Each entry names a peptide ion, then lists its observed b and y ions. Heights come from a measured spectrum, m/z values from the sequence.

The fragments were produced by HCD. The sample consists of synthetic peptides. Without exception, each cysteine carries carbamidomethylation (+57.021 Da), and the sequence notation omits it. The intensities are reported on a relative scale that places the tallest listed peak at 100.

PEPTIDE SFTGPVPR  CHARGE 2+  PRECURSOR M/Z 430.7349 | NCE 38
175.1190/34 y1
234.6501/17 y4^2+
235.1077/21 b2
263.1608/2 y5^2+
272.1717/46 y2
336.1554/2 b3
371.2401/9 y3
468.2929/51 y4
525.3143/68 y5
626.3621/100 y6

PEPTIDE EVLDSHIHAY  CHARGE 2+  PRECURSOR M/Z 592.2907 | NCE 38
182.0812/39 y1
229.1183/59 b2
253.1183/20 y2
320.6637/5 y5^2+
342.2024/1 b3
364.1797/10 y6^2+
390.1772/100 y3
421.6932/8 y7^2+
457.2293/11 b4
478.2352/7 y8^2+
501.7538/2 b9^2+
503.2613/15 y4
544.2613/3 b5
640.3202/7 y5
681.3203/5 b6
727.3522/13 y6
794.4043/2 b7
842.3792/15 y7
955.4632/12 y8

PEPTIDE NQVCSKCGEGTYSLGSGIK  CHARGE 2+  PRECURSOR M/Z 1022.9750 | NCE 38
147.1128/20 y1
243.1088/100 b2
260.1969/5 y2
317.2183/14 y3
342.1772/38 b3
404.2504/12 y4
461.2718/39 y5
574.3559/12 y6
661.3879/20 y7
824.4512/11 y8
925.4989/5 y9
982.5204/19 y10
1111.5630/6 y11
1168.5845/18 y12
1328.6151/16 y13
1543.7421/5 y15

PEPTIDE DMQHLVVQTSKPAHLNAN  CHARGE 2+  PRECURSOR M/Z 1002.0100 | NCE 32
133.0608/3 y1
247.0747/5 b2
318.1408/4 y3
375.1333/13 b3
512.1922/100 b4
568.2838/16 y5
625.2762/86 b5
724.3447/74 b6
736.3737/46 y7
786.9012/9 b14^2+
814.9470/16 y15^2+
823.4131/35 b7
843.4432/7 b15^2+
864.4686/10 y8
935.9833/19 b17^2+
944.4965/8 y17^2+
951.5007/19 y9
1052.5483/21 y10
1180.6069/9 y11
1267.6464/6 b11
1279.6753/21 y12
1378.7438/18 y13
1491.8278/7 y14

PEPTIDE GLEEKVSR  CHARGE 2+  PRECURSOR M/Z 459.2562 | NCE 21
171.1128/53 b2
175.1190/7 y1
262.1510/26 y2
300.1554/21 b3
309.6821/8 y5^2+
361.2194/45 y3
374.2034/87 y6^2+
429.1980/29 b4
430.7455/10 y7^2+
489.3144/53 y4
618.3569/88 y5
656.3614/18 b6
747.3995/100 y6

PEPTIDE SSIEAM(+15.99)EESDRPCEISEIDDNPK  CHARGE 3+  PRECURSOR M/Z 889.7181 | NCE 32
147.1128/26 y1
175.0713/20 b2
244.1656/100 y2
288.1554/17 b3
358.2085/41 y3
417.1980/21 b4
473.2354/41 y4
588.2624/19 y5
701.3464/29 y6
786.8698/30 y13^2+
830.3890/16 y7
844.3832/31 y14^2+
887.8992/58 y15^2+
917.4211/33 y8
952.4205/49 y16^2+
1016.9418/73 y17^2+
1090.4596/84 y18^2+
1125.9781/86 y19^2+
1190.4994/79 y20^2+
1247.0414/12 y21^2+
1416.6311/12 y12

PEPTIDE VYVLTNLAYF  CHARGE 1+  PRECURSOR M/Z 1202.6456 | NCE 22
263.1390/2 b2
329.1496/1 y2
362.2074/7 b3
475.2915/7 b4
576.3392/8 b5
627.3137/8 y5
690.3821/24 b6
728.3614/12 y6
803.4662/77 b7
841.4454/10 y7
874.5033/100 b8
940.5139/5 y8
1037.5667/65 b9

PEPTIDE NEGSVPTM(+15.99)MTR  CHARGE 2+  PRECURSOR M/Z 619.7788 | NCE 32
175.1190/4 y1
244.0928/31 b2
301.1143/9 b3
376.6751/13 y6^2+
388.1463/11 b4
487.2147/1 b5
554.2425/1 y4
655.2902/4 y5
752.3430/100 y6
851.4114/10 y7
938.4434/6 y8
995.4648/28 y9

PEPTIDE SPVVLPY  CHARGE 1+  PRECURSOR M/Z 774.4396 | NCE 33
182.0812/1 y1
185.0921/8 b2
279.1339/49 y2
284.1605/86 b3
383.2289/100 b4
392.2180/13 y3
496.3130/27 b5

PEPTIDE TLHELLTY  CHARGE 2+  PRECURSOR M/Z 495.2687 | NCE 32
182.0812/100 y1
215.1390/8 b2
283.1288/47 y2
297.6659/3 b5^2+
352.1979/25 b3
354.2080/2 b6^2+
404.7318/3 b7^2+
481.2405/54 b4
594.3246/69 b5
707.4086/27 b6
808.4564/8 b7

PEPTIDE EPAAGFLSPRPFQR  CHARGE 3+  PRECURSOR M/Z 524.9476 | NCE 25
175.1190/1 y1
400.7299/5 y6^2+
444.2459/17 y7^2+
500.7880/21 y8^2+
574.3222/17 y9^2+
602.8329/100 y10^2+
638.3515/28 y11^2+
673.8701/38 y12^2+